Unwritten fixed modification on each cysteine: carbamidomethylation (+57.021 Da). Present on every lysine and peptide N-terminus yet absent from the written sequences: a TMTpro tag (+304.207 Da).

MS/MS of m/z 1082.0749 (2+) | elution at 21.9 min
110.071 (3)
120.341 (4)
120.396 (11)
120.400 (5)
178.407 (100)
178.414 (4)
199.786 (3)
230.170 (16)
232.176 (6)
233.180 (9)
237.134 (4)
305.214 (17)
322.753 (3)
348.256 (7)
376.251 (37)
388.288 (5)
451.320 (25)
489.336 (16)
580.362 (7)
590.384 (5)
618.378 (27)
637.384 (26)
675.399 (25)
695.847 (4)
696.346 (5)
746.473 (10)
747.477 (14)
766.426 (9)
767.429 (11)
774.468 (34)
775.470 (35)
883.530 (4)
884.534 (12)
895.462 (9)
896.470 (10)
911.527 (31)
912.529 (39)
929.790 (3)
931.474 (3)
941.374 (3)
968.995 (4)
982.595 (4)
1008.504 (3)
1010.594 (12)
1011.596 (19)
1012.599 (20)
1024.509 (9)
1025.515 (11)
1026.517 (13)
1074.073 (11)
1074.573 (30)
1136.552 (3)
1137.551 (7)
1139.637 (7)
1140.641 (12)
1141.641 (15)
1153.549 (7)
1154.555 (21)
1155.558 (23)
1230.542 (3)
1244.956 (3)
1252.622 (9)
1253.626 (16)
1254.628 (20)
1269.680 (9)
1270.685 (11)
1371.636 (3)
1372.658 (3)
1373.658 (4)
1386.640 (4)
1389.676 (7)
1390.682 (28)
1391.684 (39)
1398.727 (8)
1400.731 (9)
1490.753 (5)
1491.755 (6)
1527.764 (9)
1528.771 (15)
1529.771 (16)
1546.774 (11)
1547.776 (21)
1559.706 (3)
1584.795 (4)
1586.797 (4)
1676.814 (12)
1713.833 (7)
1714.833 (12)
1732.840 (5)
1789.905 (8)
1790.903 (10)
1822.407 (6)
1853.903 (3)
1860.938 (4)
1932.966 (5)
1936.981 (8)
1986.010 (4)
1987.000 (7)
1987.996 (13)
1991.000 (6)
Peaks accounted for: [(451.320, "y1"), (580.362, "y2"), (637.384, "y3"), (766.426, "y4"), (895.462, "y5"), (1024.509, "y6"), (1153.549, "y7"), (1252.622, "y8"), (1389.676, "y9"), (376.251, "b1"), (489.336, "b2"), (618.378, "b3"), (675.399, "b4"), (774.468, "b5"), (911.527, "b6"), (1010.594, "b7"), (1139.637, "b8"), (1372.658, "y9-NH3"), (1527.764, "y11-H2O"), (348.256, "a1"), (590.384, "a3"), (746.473, "a5"), (883.530, "a6"), (982.595, "a7"), (110.071, "H immonium"), (305.214, "whole tag"), (896.470, "y5 iso1"), (1025.515, "y6 iso1"), (1026.517, "y6 iso2"), (1373.658, "y9-NH3 iso1"), (1528.771, "y11-H2O iso1"), (1529.771, "y11-H2O iso2")]
Likeliest peptide: ALEGVHVEEEEGEK
Assignment confidence: secure
Alternatives: nothing close
Modifications: only the fixed ones
Chemical formula: C81[13C]14H153N19[15N]4O33
Calculated mass: 2162.1352 Da
Error: +0.0 ppm
Share of listed intensity explained: 35%
Backbone bonds with an ion: 13 of 13
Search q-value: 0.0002
From protein: Nuclear autoantigenic sperm protein (NASP, P49321)
Location: 109-122
Taxon: Homo sapiens
Neutral mass: 2162.135 Da
Termini: one end was not made by the enzyme
Residues the ladder does not order: none

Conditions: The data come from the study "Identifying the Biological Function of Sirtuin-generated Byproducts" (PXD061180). The material is from Homo sapiens. Sample conditions: strain: HCT116; material: cell lysate; extract: soluble fraction after 48-58 °C heat gradient; multiplexed treatments: water control, O-acetyl-ADP-ribose, ADP-ribose, nicotinamide, NAD, AMP (1 mM each). Digestion was done with trypsin. The instrument was Orbitrap Fusion Lumos, and the fragmentation method was HCD.